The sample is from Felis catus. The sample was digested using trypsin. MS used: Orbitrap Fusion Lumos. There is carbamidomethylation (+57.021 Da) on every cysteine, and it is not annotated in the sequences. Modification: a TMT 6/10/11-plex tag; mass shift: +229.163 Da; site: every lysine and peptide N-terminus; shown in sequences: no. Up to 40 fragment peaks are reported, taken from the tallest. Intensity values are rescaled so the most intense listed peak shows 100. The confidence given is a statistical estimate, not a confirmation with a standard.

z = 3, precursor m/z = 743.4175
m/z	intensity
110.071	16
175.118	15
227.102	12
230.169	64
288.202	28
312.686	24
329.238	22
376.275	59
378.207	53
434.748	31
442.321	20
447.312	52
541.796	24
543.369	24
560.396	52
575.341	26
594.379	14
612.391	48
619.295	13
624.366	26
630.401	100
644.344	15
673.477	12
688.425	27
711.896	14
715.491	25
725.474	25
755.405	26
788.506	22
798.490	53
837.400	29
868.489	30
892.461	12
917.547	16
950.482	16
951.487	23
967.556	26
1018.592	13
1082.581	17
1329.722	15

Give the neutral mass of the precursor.
Neutral mass: 2227.231 Da; formula: (m/z − 1.00728) × 3.

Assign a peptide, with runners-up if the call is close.
#1 GHTVMLVDQTEDILAK, secure, 99%

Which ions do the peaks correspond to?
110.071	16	imm. H
175.118	15	?
227.102	12	?
230.169	64	intact tag
288.202	28	?
312.686	24	b4++
329.238	22	?
376.275	59	y1+
378.207	53	b5++
434.748	31	b6++
442.321	20	?
447.312	52	y2+
541.796	24	b8++
543.369	24	y3-NH3+
560.396	52	y3+
575.341	26	?
594.379	14	?
612.391	48	?
619.295	13	?
624.366	26	b4+
630.401	100	?
644.344	15	?
673.477	12	y4+
688.425	27	?
711.896	14	?
715.491	25	?
725.474	25	?
755.405	26	b5+
788.506	22	y5+
798.490	53	?
837.400	29	?
868.489	30	b6+
892.461	12	?
917.547	16	y6+
950.482	16	?
951.487	23	?
967.556	26	b7+
1018.592	13	y7+
1082.581	17	b8+
1329.722	15	?

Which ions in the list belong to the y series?
y1, y2, y3, y4, y5, y6 and y7.

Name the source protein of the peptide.
3-hydroxyacyl-CoA dehydrogenase (HADH, A0ABI7YAW0), residues 56 to 71.